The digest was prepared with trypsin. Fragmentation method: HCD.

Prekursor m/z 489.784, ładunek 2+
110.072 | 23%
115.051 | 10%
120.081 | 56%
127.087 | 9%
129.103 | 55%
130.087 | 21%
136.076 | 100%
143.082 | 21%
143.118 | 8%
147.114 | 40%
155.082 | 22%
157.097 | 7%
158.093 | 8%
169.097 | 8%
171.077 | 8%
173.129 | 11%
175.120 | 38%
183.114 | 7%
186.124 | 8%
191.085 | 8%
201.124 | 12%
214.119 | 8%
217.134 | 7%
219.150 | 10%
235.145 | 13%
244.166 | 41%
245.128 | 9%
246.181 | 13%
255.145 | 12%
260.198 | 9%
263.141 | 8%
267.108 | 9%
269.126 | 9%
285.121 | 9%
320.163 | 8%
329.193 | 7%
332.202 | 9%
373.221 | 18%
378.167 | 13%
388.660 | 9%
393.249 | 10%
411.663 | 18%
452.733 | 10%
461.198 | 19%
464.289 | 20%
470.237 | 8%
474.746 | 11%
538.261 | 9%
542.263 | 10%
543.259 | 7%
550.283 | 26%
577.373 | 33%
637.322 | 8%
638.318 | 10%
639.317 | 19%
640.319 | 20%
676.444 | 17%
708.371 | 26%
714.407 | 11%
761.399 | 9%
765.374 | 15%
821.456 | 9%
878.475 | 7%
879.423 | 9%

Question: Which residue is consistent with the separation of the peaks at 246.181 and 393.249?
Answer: Spacing 147.068 -> phenylalanine (F), residue mass 147.068.

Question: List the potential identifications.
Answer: GGSTVIAFVK [0.99]

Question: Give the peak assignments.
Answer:
147.114 → y1
246.181 → y2
393.249 → y3
464.289 → y4
577.373 → y5
676.444 → y6
115.051 → b2
129.103 → y1-18
130.087 → y1-17
285.121 → b4-18
120.081 → imm F

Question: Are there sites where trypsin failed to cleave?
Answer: No missed cleavages.

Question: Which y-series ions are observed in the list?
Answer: y1, y2, y3, y4, y5 and y6.